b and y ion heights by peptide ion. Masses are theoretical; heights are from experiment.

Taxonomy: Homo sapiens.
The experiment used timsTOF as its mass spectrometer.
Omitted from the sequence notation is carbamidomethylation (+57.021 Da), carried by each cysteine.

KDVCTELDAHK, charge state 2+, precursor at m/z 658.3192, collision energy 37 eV
284.1717	93	y2
355.2088	94	y3
470.2358	100	y4
604.2759	82	b5
813.4101	51	y7
846.4026	40	b7
961.4295	97	b8

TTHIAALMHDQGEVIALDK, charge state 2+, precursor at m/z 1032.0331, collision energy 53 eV
340.1616	31	b3
446.2609	28	y4
453.2456	28	b4
524.2827	100	b5
559.3450	23	y5
595.3198	35	b6
658.4134	9	y6
708.4039	23	b7
787.4560	14	y7
839.4444	31	b8
972.5360	19	y9
976.5033	28	b9
1087.5630	24	y10
1091.5303	6	b10
1405.6528	16	b13

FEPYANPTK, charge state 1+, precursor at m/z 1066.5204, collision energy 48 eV
345.2133	71	y3
459.2562	100	y4
530.2933	84	y5
722.3144	59	b6
790.4094	86	y7
919.4520	15	y8

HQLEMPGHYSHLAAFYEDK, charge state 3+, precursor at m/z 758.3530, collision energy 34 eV
379.2088	71	b3
391.1823	58	y3
701.3141	36	y5
715.8353	50	b12 2+
740.8464	71	y12 2+
793.3661	32	b7
843.3883	81	y7
860.4067	100	b15 2+
930.4250	37	b8
956.4724	42	y8
1004.4671	66	y17 2+
1068.4963	24	y18 2+
1093.5312	40	y9